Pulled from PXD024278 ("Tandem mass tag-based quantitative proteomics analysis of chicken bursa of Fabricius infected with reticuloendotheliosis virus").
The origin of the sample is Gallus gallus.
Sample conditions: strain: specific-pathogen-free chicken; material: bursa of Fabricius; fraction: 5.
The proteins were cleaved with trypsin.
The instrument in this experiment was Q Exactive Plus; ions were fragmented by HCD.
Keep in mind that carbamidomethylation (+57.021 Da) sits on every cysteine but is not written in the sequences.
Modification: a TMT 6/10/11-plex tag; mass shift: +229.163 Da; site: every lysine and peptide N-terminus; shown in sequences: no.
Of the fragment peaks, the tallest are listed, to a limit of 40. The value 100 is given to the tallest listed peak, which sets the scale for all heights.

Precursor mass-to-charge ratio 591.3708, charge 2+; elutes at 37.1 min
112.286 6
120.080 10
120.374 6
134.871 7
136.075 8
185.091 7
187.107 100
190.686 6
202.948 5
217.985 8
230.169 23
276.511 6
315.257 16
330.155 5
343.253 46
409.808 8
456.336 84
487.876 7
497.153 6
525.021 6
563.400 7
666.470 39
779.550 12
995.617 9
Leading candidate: IIPLLTDPA
How sure: 98%
Mods: only the fixed ones
Molecular formula: C53[13C]4H97N10[15N]O15
Monoisotopic mass: 1180.7270 Da
Matched intensity: 76%
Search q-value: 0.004
Residues the ladder does not order: P3-L4, T6-D7, P8-A9
Matched peaks:
y2 +PA 187.107
b1 +I 343.253
b2 +I 456.336
b4 +PL 666.470
b5 +L 779.550
b7 +TD 995.617
a1 315.257
intact tag 230.169